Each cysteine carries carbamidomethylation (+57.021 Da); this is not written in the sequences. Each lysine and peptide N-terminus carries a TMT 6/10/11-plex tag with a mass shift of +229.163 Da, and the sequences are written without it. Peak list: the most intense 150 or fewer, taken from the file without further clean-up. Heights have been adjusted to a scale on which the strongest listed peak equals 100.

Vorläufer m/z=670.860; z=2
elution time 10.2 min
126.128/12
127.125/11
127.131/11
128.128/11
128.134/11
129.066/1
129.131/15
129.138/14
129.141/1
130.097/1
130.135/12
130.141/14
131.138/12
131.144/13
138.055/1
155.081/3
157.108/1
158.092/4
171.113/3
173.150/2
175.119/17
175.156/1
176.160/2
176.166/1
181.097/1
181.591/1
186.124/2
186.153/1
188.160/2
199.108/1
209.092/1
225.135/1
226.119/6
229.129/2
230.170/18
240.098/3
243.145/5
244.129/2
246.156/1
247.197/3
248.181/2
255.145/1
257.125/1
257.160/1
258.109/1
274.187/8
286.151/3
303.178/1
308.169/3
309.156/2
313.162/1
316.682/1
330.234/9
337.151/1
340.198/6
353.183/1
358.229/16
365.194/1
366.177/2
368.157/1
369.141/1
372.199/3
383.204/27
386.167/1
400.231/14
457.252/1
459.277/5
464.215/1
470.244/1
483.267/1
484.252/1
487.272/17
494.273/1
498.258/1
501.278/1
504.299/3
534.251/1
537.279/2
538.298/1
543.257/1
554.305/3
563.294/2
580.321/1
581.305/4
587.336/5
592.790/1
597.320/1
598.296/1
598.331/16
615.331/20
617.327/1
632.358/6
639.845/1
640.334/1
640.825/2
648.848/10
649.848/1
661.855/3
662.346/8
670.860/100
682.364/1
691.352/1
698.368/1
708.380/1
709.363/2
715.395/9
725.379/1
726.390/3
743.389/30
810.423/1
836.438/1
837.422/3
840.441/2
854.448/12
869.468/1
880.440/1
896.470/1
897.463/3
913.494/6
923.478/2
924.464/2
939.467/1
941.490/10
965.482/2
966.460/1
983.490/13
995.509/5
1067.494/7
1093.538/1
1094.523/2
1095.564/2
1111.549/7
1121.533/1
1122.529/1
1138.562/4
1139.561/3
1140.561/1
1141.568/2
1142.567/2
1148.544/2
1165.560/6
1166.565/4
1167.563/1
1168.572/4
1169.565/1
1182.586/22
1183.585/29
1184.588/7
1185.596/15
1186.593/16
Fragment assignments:
670.860: parent(2+)
743.389: b4
383.204: y4-17
615.331: b3
230.170: whole tag
487.272: b2
175.119: y1
598.331: y6
358.229: b1
129.131: reporter
130.141: reporter
129.138: reporter
400.231: y4
983.490: y9
131.144: reporter
126.128: reporter
854.448: y8
130.135: reporter
131.138: reporter
128.134: reporter
128.128: reporter
127.125: reporter
127.131: reporter
941.490: b6
715.395: a4
330.234: a1
662.346: parent-17(2+)
226.119: int. QP
913.494: a6
459.277: a2
587.336: a3
581.305: y6-17
158.092: y1-17
726.390: y7
155.081: int. PG
661.855: parent-18(2+)
240.098: int. EQ-18
837.422: y8-17
171.113: int. PT-28
286.151: y3-17
840.441: b5
924.464: b6-17
709.363: y7-17
923.478: b6-18
229.129: y2-17
965.482: y9-18
1095.564: b8
368.157: int. EQQ-18
580.321: y6-18
386.167: int. EQQ
836.438: y8-18
258.109: int. EQ
199.108: int. PT
181.097: int. PT-18
129.066: int. GA
725.379: b4-18
501.278: y5
257.125: int. QQ
246.156: y2
157.108: y1-18
353.183: int. PTPG
483.267: y5-18
966.460: y9-17
470.244: b2-17
129.141: reporter
708.380: y7-18
484.252: y5-17
597.320: b3-18
303.178: y3
Top hit: QEQQPTPGAR
Confidence in the match: 0.99
Competing matches: nothing close
Molecular formula: C53[13C]4H94N17[15N]O19
Bonds covered: 9 of 9
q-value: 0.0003
Precursor neutral mass: 1339.705 Da
Stretches of unproven order: none

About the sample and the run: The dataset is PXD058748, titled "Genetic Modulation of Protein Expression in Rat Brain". The biological material was derived from Rattus norvegicus. Recorded for this sample: material: whole brain. Protease: trypsin. Instrument: Orbitrap Fusion; fragmentation: HCD.